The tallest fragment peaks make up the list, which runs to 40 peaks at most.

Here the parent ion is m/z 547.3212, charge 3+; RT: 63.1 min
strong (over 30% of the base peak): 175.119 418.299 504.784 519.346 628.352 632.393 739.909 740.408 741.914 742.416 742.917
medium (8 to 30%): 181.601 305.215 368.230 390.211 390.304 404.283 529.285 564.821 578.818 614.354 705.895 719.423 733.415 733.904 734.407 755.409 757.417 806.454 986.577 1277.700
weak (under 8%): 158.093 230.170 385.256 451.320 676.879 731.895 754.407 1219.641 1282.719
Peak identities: 175.119 y(1), 986.577 y(8), 305.215 whole tag, 404.283 b(1), 368.230 y(3)-NH3, 1219.641 y(10)-NH3, 385.256 y(3), 158.093 y(1)-NH3
Best hit: [TMTpro]-VLDQFQVVPLR, carrying a sodium ion in place of a proton (+21.982 Da) at an undetermined site (about even, 40%)
Neutral mass: 1638.942 Da

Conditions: Species sampled: Mus musculus. Recorded for this sample: multiplex: pooled TMTpro-16plex channels of mixed experimental conditions. Digestion: trypsin. Mass spectrometer Orbitrap Eclipse, fragmentation HCD.